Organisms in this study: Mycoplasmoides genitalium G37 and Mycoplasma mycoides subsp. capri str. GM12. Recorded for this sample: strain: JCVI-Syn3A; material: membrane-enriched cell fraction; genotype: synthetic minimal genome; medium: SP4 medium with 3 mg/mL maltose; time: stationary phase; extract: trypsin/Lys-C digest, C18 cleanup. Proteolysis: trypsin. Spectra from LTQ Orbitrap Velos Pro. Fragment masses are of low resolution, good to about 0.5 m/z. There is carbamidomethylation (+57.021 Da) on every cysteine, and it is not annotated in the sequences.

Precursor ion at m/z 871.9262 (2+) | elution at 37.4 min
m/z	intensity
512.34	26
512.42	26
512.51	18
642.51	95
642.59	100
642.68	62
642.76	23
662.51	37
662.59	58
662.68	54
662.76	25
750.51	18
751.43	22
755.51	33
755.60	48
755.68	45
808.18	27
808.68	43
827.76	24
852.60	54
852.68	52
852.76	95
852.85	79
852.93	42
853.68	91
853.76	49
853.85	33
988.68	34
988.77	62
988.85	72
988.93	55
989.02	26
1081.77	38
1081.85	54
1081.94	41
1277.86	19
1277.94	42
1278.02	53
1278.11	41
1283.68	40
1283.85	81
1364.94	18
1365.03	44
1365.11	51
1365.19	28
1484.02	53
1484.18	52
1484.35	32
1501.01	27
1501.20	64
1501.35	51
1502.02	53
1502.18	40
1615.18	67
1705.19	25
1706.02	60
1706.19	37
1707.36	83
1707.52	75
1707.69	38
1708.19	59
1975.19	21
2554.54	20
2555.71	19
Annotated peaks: 662.59 y5, 750.51 b14++, 755.60 b8, 988.85 y8, 1081.85 b11, 1278.02 y11, 1365.11 y12, 1502.02 y13
Rank 1: LGAHSSSDNPDVYRPK [0.90]
Modified residues: none; Monoisotopic mass: 1741.8384 Da; Precursor error: -0.3 ppm; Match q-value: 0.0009; Precursor neutral mass: 1741.838 Da; Order taken from the database: L1-A3, S6-D8, N9-D11, V12-R14, P15-K16